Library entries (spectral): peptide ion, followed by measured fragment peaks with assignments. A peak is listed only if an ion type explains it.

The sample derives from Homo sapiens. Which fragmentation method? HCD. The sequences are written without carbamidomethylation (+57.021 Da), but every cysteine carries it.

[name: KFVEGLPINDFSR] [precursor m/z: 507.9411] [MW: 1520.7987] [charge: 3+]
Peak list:
  mz:848.434 int:280 (y7+)
  mz:751.376 int:201 (y6+)
  mz:674.390 int:750 (b6+)
  mz:656.380 int:169 (b6-H2O+)
  mz:646.393 int:145 (a6+)
  mz:638.291 int:1000 (y5+)
  mz:621.266 int:72 (y5-NH3+)
  mz:561.303 int:167 (b5+)
  mz:543.288 int:39 (b5-H2O+)
  mz:524.246 int:160 (y4+)
  mz:424.720 int:269 (y7++)
  mz:409.221 int:511 (y3+)
  mz:392.191 int:46 (y3-NH3+)
  mz:386.224 int:37 (b7++)
  mz:325.189 int:63 (internal-PIN)
  mz:262.152 int:44 (y2+)
  mz:211.145 int:83 (internal-LP)
  mz:183.150 int:260 (internal-LP-CO)
  mz:175.120 int:32 (y1+)
  mz:120.082 int:81 (imm(F))
P(correct): 0.99